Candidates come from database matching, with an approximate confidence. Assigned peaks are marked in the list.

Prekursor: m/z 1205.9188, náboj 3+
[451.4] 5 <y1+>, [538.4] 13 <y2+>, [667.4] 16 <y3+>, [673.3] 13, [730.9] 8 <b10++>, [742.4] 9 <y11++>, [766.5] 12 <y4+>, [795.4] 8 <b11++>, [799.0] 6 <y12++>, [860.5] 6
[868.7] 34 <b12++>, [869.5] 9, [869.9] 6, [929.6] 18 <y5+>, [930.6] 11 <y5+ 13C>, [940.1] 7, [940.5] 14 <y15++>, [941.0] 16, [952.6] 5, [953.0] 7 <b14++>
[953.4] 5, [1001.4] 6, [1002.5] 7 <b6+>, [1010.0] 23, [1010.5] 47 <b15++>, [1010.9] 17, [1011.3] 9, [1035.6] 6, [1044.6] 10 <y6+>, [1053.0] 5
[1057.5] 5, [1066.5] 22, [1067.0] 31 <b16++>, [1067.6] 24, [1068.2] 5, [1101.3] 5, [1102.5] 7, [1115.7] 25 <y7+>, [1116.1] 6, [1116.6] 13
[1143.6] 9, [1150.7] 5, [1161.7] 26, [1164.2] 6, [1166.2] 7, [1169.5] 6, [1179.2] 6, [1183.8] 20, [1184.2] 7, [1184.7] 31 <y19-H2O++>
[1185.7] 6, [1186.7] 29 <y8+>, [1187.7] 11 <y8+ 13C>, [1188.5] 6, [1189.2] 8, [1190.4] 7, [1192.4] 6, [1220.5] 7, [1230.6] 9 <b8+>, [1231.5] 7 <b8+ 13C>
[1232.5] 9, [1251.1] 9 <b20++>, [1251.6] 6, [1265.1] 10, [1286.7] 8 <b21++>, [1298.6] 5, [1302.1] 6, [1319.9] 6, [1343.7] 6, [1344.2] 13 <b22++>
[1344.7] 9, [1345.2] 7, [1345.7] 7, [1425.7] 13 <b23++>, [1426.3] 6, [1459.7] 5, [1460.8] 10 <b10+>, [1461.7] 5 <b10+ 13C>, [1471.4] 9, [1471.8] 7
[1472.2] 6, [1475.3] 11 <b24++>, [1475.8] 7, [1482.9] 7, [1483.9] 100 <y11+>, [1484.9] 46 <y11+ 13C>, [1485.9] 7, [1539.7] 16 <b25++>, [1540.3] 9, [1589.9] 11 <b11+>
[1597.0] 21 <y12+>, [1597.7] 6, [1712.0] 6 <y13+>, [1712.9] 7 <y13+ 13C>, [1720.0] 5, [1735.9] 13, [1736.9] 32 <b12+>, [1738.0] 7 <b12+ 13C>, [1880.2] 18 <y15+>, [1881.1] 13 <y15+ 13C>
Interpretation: [TMTpro]-SHC[Carbamidomethyl]LAEVEN[Deamidated]DEM[Oxidation]PADLPSLAADYVESK[TMTpro]
Assignment confidence: 90%
Mods: a TMTpro tag on the N-terminus, carbamidomethylation on C3, deamidation on N9, oxidation on M12 and a TMTpro tag on K27
Theoretical neutral mass: 3614.7253 Da
Precursor error: +2.6 ppm
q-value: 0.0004
Neutral mass: 3614.735 Da
Stretches of unproven order: S1-E6, V7-E8, N9-D10, P13-A14, P17-L19

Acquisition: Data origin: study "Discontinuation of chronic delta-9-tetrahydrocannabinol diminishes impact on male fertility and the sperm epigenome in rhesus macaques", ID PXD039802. The sample was taken from Macaca mulatta. Sample conditions: run type: fraction series; material: seminal fluid; mixed conditions: pre-THC, moderate THC, heavy THC and post-discontinuation samples plus pooled reference. Peptides were generated by digestion with trypsin. Acquired on Orbitrap Fusion. Fragment m/z values are accurate only to about 0.5.